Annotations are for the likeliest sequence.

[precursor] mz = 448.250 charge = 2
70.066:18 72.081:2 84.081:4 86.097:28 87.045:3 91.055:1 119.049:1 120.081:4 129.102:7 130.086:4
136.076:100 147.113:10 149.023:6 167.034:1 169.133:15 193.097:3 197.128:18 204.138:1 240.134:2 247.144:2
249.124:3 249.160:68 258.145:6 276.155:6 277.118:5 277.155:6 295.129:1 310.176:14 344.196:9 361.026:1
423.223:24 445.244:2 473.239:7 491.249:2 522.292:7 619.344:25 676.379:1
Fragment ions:
m/z 147.113: y1+
m/z 276.155: y2+
m/z 423.223: y3+
m/z 522.292: y4+
m/z 619.344: y5+
m/z 310.176: y5++
m/z 277.155: b2+
m/z 129.102: y1-H2O+
m/z 130.086: y1-NH3+
m/z 258.145: y2-H2O+
m/z 249.160: a2+
m/z 169.133: PV-CO internal
m/z 197.128: PV internal
m/z 247.144: VF internal
m/z 249.124: FE-CO internal
m/z 277.118: FE internal
m/z 344.196: PVF internal
m/z 473.239: PVFE internal
m/z 70.066: immonium P
m/z 72.081: immonium V
m/z 84.081: immonium K-NH3
m/z 86.097: immonium L/I
m/z 120.081: immonium F
m/z 136.076: immonium Y
Interpretation: YLPVFEK (99%)
Monoisotopic mass: 894.4851 Da | Matched intensity: 94% | Cleavages seen: 5 of 6 | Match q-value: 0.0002 | Source protein: Glutathione S-transferase (gsta.1, A0A8C4DC55) | Position in protein: 130-136 | Species: Dicentrarchus labrax

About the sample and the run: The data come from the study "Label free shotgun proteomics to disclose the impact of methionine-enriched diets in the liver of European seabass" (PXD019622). Species: Dicentrarchus labrax. Sample details: material: liver; time: 85 days of feeding. Digestion enzyme: trypsin. MS/MS acquired on Q Exactive.